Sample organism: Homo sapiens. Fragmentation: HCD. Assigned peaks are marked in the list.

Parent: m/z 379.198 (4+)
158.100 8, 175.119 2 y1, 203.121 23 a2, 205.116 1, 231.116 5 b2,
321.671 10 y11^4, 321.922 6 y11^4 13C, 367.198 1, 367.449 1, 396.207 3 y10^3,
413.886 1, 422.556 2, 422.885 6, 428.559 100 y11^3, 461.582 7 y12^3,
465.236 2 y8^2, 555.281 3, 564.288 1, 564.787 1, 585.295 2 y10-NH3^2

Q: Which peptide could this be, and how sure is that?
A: MVPTRPGMTRPDR
Confidence: secure, 98%